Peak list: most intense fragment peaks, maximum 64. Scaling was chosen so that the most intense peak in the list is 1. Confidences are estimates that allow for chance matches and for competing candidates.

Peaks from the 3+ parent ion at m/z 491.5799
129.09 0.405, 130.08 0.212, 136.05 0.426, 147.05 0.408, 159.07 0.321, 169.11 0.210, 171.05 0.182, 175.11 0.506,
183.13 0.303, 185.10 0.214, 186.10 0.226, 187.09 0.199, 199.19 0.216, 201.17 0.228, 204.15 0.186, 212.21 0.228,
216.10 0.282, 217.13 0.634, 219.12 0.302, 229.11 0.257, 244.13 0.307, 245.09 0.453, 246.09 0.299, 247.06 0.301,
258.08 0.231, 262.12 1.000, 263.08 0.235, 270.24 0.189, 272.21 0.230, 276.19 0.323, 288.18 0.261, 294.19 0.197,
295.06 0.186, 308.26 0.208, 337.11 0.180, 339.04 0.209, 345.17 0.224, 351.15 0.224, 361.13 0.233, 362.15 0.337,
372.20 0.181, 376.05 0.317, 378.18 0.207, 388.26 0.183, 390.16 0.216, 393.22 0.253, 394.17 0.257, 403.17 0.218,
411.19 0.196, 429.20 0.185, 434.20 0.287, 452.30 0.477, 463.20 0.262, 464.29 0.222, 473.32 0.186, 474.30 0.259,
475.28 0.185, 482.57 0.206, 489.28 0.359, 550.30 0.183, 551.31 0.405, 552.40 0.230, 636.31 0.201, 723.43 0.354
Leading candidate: RLS[+79.9663]LAESFTNVR (99%)
Molecular formula: C60H102N19O22P
Calculated mass: 1471.7184 Da
Precursor mass error: -0.4 ppm
Share of listed intensity explained: 24%
Residues whose order the peaks leave open: R1-L2, A5-E6, N10-V11
Fragment matches:
175.11  y1
452.30  b4-H3PO4
551.31  b10-H3PO4++
129.09  a1
489.28  y4
723.43  y6
362.15  y6++
376.05  b6++
219.12  b3++
636.31  y5
270.24  b2
550.30  b4
388.26  y3

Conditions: This sample is of Mus musculus origin. Data were collected on Orbitrap Fusion Lumos. Low-resolution MS/MS; allow 0.5 m/z on fragment masses.